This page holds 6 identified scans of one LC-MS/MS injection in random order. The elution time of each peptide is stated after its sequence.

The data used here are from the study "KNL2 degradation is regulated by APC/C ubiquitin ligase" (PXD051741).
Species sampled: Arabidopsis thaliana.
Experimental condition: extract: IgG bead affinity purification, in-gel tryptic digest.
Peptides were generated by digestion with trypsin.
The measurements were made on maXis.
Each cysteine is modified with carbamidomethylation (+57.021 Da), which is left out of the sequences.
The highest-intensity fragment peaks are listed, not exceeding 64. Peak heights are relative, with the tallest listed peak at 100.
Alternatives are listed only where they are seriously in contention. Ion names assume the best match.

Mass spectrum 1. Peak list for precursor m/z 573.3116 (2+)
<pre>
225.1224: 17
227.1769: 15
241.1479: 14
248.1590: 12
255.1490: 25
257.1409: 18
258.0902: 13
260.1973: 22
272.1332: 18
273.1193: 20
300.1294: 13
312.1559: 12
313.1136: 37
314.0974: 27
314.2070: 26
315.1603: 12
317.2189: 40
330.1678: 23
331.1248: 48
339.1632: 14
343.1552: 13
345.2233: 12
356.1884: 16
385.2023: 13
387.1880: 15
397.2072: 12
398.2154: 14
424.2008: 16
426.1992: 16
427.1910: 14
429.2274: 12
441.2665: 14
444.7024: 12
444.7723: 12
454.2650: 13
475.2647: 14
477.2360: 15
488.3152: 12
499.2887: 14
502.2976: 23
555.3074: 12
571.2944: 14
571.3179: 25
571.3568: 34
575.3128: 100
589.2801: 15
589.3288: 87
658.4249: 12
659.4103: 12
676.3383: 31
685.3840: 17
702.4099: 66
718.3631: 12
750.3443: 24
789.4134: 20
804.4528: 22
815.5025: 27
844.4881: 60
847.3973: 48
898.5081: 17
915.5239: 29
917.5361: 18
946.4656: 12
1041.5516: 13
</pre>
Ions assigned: y3 +LGK 317.2189; y5 +GQ 502.2976; y6 +S 589.3288; y7 +I 702.4099; y8 +L 815.5025; b3 +NSE 331.1248; y6-H2O 571.3179; y7-NH3 685.3840; b3-H2O 313.1136; b3-NH3 314.0974; b4-H2O 426.1992; int SGQ 273.1193; int SEL-H2O 312.1559; int LIS 314.2070; int SEL 330.1678
First choice: NSELISGQLGK
Confidence in the match: very strong, 99%
Eluted at 31.2 min

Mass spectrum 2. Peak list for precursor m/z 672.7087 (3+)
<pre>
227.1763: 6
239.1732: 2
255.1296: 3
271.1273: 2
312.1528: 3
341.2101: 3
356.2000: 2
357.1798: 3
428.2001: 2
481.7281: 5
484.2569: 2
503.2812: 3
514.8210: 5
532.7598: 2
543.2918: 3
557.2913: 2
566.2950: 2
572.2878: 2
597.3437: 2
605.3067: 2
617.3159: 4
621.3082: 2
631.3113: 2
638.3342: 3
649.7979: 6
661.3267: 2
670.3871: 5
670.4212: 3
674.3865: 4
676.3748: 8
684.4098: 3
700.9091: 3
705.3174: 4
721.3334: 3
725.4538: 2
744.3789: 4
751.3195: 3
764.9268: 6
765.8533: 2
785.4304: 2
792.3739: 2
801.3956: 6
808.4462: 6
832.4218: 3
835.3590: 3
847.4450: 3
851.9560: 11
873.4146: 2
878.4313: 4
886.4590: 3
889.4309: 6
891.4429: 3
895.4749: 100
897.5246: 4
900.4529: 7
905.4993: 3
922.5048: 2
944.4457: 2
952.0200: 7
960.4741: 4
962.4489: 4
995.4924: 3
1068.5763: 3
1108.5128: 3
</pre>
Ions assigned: y6 725.4538; y8++ +FR 514.8210; y12++ 764.9268; y13++ +S 808.4462; y14++ +S 851.9560; y15++ +S 895.4749; y16++ +I 952.0200; b2 +LI 227.1763; b6 617.3159; y15-H2O++ 886.4590
First choice: LISSSELEEFRPLIQVR
Confidence in the match: very strong, 99%
Eluted at 55.3 min

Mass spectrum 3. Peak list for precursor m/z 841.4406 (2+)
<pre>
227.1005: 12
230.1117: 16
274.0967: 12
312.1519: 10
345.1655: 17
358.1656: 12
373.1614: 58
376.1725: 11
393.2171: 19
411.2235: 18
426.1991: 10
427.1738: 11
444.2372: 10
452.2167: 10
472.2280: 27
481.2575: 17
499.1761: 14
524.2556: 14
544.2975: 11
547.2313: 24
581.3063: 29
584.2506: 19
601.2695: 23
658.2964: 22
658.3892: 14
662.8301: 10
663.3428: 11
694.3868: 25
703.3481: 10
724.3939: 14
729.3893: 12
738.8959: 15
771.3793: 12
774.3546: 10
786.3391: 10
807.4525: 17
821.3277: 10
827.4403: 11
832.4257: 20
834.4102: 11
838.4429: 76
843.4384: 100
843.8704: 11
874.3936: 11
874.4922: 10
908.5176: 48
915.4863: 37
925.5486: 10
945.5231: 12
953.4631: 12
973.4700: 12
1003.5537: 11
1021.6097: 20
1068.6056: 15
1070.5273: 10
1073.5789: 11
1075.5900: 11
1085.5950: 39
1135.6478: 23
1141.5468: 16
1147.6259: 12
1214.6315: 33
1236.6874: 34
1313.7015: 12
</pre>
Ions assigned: y3 +FAR 393.2171; y5 +TS 581.3063; y6 +L 694.3868; y8 +TL 908.5176; y9 +L 1021.6097; y10 +N 1135.6478; y11 +T 1236.6874; b5 547.2313; b7 +NL 774.3546; y13-H2O++ 724.3939; parent-H2O++ 832.4257
First choice: DTTQTNLTLLTSFAR
Confidence in the match: very strong, 99%
Eluted at 62.4 min

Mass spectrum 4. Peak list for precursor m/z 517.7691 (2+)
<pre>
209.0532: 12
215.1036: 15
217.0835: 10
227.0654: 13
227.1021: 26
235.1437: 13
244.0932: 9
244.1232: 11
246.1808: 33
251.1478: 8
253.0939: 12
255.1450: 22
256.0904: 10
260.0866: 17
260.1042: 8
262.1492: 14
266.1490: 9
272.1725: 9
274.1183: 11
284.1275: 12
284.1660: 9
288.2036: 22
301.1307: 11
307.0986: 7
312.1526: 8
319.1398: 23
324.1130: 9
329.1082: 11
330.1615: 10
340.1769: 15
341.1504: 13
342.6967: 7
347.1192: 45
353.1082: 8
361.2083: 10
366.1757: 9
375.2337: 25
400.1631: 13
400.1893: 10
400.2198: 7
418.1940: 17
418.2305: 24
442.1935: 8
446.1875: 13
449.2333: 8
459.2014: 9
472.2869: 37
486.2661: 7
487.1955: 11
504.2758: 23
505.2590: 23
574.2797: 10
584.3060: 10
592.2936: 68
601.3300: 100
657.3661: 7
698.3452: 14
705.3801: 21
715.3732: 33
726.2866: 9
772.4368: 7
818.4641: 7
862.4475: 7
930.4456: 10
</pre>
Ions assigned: y2 +VK 246.1808; y3 +D 361.2083; y4 +G 418.2305; y5 +S 505.2590; y6 +S 592.2936; y7 +I 705.3801; y8 +L 818.4641; b2 +ES 217.0835; b3 +L 330.1615; y4-H2O 400.2198; y6-H2O 574.2797; b3-H2O 312.1526; int SGD 260.0866; int SSGD 347.1192
First choice: ESLISSGDVK
Confidence in the match: strong, 90%
Likely interfering peptide: NGFNPEISR (2+, m/z 517.26): y2 262.1492; b3 319.1398; y3 375.2337; y4 504.2758; y5 601.3300; y6 715.3732; y7 862.4475
Eluted at 27.6 min

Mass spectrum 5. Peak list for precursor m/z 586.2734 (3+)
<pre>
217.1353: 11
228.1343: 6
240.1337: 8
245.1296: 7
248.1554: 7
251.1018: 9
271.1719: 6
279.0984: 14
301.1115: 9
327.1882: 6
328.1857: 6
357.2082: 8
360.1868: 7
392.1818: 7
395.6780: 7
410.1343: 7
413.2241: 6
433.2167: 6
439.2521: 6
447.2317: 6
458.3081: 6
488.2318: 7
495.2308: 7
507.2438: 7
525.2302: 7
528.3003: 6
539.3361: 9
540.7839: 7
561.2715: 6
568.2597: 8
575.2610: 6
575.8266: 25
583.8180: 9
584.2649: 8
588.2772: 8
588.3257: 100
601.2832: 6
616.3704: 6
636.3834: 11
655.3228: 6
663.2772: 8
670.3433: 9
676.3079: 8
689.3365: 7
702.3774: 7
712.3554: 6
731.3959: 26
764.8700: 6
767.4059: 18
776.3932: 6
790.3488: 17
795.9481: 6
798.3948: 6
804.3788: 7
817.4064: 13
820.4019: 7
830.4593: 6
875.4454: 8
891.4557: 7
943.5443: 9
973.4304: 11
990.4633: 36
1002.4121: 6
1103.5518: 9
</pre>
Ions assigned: y3 +HYK 447.2317; y4 +N 561.2715; y5 +D 676.3079; y6 +N 790.3488; y6++ 395.6780; y8 +SI 990.4633; y9 +I 1103.5518; b2 +MI 245.1296; y8-NH3 973.4304; y13-H2O++ 804.3788; a2 217.1353
First choice: MIDYMISINDNHYK
Confidence in the match: very strong, 99%
Eluted at 43.6 min

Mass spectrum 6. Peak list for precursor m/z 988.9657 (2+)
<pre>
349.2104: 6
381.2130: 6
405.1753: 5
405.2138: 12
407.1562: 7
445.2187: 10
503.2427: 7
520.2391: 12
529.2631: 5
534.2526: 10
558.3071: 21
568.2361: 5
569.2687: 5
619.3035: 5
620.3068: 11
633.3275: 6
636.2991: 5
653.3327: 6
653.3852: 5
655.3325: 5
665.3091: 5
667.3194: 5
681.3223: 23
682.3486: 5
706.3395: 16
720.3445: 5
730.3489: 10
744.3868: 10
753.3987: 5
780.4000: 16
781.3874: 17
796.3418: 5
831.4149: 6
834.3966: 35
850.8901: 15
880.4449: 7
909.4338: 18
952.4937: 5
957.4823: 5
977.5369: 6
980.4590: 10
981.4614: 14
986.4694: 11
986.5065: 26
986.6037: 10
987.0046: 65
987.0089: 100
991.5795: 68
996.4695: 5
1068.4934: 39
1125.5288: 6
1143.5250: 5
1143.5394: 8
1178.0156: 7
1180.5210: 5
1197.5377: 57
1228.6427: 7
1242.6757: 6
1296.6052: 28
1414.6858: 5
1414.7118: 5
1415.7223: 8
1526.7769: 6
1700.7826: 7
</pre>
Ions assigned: y3 +TTK 349.2104; y7 706.3395; y8 +Q 834.3966; y9 +F 981.4614; y10 +S 1068.4934; y11 +E 1197.5377; y12 +V 1296.6052; y15 +QEF 1700.7826; y15++ 850.8901; b3 +LYQ 405.2138; b4 +E 534.2526; b5 +F 681.3223; b6 +V 780.4000; b7 +E 909.4338; b8 +S 996.4695; b9 +F 1143.5394; y11-NH3 1180.5210; b9-H2O 1125.5288; a5 653.3327; parent-NH3++ 980.4590; int QEF 405.1753; int YQEF 568.2361
First choice: LYQEFVESFQGDNATTK
Confidence in the match: very strong, 99%
Eluted at 50.4 min